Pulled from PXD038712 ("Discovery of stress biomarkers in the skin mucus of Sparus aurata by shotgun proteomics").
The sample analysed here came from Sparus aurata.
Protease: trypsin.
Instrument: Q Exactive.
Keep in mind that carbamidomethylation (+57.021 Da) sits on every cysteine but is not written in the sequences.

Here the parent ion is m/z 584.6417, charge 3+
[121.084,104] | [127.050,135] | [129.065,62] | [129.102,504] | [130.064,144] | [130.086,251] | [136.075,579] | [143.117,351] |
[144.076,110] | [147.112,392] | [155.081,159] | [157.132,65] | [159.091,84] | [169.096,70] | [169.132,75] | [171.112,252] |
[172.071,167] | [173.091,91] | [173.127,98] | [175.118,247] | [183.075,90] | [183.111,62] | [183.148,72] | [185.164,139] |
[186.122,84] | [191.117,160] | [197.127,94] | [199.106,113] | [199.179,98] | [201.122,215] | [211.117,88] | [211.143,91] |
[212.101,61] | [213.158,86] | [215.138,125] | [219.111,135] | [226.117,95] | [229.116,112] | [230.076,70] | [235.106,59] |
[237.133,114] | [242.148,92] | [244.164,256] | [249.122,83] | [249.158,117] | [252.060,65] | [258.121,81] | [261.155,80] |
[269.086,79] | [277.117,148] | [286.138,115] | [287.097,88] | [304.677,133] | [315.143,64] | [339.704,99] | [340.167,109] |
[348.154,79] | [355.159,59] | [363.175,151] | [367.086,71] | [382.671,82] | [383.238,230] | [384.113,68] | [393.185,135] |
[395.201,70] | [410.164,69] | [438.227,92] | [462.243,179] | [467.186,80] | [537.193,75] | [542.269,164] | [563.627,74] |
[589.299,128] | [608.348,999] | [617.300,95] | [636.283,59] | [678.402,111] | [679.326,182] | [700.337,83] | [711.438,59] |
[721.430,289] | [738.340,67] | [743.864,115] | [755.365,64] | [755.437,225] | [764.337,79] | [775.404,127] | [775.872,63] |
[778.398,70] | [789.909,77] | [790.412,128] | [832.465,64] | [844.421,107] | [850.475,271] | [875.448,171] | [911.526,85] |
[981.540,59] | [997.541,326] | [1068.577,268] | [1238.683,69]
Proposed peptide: NGNDLGLAFELPQHVK, 99%
PTMs: none
Calculated monoisotopic mass: 1750.9002 Da
Share of listed intensity explained: 37%
Source protein: ATP-dependent RNA helicase (DDX1, A0A671WIC3)
Organism: Sparus aurata
Measured neutral mass: 1750.903 Da
Residues whose order the peaks leave open: N1-G2, N3-L5, G6-L7, P12-Q13, H14-V15
Matched peaks:
- y1-H2O, 129.10
- y1-NH3, 130.09
- a2, 144.08
- y1, 147.11
- b2, 172.07
- int(GLA), 242.15
- a3, 258.12
- b3-NH3, 269.09
- int(DLG), 286.14
- int(GND), 287.10
- y5²⁺, 304.68
- int(AFE), 348.15
- int(PQH), 363.18
- y3, 383.24
- b4-NH3, 384.11
- int(PQHV), 462.24
- y5, 608.35
- y6, 721.43
- b8-NH3, 738.34
- b8, 755.37
- y7-H2O, 832.47
- y7, 850.48
- y8, 997.54
- y9, 1068.58
- y11, 1238.68